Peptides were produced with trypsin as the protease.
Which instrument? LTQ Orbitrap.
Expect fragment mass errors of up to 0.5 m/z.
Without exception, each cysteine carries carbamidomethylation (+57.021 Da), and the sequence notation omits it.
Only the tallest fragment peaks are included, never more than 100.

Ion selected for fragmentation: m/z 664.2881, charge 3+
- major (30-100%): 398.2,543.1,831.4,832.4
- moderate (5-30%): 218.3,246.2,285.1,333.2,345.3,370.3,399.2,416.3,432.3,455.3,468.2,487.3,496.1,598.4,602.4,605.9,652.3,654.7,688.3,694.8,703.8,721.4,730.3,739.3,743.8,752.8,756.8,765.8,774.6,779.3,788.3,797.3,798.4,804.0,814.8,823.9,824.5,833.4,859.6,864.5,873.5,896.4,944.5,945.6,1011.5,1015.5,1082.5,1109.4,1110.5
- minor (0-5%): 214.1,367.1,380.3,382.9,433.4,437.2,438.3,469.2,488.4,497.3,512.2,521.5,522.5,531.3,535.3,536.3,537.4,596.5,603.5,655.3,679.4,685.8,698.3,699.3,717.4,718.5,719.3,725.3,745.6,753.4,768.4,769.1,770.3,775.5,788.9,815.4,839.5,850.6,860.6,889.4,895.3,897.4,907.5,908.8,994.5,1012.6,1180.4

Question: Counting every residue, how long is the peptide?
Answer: Peptide length = 20 residues.

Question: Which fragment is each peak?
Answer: 246.2 (y2) | 345.3 (y3) | 398.2 (y4-H2O) | 416.3 (y4) | 487.3 (y5) | 488.4 (y5 iso1) | 543.1 (y10++) | 688.3 (b14++) | 703.8 (b15-H3PO4++) | 739.3 (b16-H3PO4++) | 752.8 (b15++) | 768.4 (y15++) | 779.3 (b8 or b16-H2O++) | 788.3 (b16++) | 804.0 (y16++) | 814.8 (b17-H2O++) | 823.9 (b17++) | 839.5 (y17++) | 873.5 (b18++) | 896.4 (y18++) | 907.5 (b10)

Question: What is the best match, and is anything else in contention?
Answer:
1. EALAAAHDAGS(ph)DGEEAAVAR: 99%

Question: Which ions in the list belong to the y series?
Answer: y2, y3, y4, y5, y10, y15, y16, y17 and y18.